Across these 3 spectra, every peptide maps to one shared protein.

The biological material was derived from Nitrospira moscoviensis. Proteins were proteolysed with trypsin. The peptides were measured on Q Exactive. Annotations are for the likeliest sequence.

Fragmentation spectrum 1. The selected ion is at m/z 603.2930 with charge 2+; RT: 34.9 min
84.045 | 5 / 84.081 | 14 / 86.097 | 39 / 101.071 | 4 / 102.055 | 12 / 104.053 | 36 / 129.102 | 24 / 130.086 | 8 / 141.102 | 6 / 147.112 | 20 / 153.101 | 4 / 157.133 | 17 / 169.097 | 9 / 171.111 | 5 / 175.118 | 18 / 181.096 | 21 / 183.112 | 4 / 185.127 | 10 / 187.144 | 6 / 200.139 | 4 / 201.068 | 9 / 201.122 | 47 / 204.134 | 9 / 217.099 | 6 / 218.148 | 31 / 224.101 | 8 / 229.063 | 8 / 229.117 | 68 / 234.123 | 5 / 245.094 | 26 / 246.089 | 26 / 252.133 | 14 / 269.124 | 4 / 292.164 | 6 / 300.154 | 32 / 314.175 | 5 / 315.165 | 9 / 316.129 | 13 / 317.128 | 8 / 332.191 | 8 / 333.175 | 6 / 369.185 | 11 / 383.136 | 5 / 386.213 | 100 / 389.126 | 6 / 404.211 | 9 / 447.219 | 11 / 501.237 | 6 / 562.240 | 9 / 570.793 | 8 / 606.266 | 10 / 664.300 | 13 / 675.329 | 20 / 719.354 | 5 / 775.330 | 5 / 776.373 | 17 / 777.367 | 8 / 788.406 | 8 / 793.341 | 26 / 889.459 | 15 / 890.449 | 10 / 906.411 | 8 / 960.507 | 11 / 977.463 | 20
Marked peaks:
* 147.112 = y1
* 204.134 = y2
* 332.191 = y3
* 447.219 = y4
* 562.240 = y5
* 675.329 = y6
* 788.406 = y7
* 889.459 = y8
* 960.507 = y9
* 246.089 = b2
* 317.128 = b3
* 129.102 = y1-18
* 130.086 = y1-17
* 315.165 = y3-17
* 229.063 = b2-17
* 84.045 = immonium Q-17
* 84.081 = immonium K-17
* 86.097 = immonium L/I
* 101.071 = immonium Q
* 104.053 = immonium M
Top hit: MNATILDDQGK [99%]
Probably mixed in: M[+15.9949]PALGLSDADAK (2+), giving y2 218.148, b2 245.094, b3 316.129, y3 333.175, y4 404.211, y6 606.266, y7 719.354, y8 776.373

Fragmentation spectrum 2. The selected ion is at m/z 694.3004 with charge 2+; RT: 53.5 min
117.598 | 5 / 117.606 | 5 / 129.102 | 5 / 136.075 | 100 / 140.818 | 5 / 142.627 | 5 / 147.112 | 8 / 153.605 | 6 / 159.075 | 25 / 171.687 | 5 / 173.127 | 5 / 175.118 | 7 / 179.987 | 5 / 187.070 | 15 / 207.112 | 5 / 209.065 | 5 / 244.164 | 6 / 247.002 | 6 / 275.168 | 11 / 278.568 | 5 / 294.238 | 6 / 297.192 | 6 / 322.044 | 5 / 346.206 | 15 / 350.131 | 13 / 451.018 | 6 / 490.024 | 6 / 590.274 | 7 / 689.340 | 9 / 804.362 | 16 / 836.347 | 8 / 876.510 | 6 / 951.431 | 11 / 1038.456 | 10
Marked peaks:
* 147.112 = y1
* 275.168 = y3
* 346.206 = y4
* 590.274 = y6
* 689.340 = y7
* 804.362 = y8
* 951.431 = y9
* 1038.456 = y10
* 187.070 = b2
* 350.131 = b3
* 129.102 = y1-18
* 159.075 = a2
* 136.075 = immonium Y
Top hit: DAYSFDVDEAGAK [99%]

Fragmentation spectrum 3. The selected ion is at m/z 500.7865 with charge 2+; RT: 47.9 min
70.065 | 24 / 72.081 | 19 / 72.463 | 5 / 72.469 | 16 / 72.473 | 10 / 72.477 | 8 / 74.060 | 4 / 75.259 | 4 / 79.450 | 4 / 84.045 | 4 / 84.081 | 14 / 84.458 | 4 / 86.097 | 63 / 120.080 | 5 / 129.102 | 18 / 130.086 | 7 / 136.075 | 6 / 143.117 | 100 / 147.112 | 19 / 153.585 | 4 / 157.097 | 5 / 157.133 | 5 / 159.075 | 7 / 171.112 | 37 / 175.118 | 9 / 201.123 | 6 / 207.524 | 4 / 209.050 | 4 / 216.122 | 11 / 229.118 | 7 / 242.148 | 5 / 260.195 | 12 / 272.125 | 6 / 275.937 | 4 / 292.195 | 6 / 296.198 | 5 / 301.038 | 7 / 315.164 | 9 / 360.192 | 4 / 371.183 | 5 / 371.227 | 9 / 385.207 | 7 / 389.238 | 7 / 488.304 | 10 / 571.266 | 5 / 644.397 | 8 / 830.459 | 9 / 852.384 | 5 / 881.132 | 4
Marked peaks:
* 147.112 = y1
* 260.195 = y2
* 389.238 = y3
* 488.304 = y4
* 644.397 = y6
* 830.459 = y8
* 171.112 = b2
* 242.148 = b3
* 129.102 = y1-18
* 130.086 = y1-17
* 371.227 = y3-18
* 143.117 = a2
* 157.097 = int(GV)
* 201.123 = int(VE-28)
* 229.118 = int(VE)
* 385.207 = int(GVVE)
* 72.081 = immonium V
* 84.045 = immonium E-18
* 84.081 = immonium K-17
* 86.097 = immonium L/I
Top hit: GLADGVVEIK [99%]

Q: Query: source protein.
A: Proline--tRNA ligase (proS, A0A0K2GAC6).

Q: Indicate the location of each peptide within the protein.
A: DAYSFDVDEAGAK (159-171), MNATILDDQGK (420-430), GLADGVVEIK (531-540).

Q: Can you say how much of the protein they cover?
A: Covered residues: 34/567 (6%).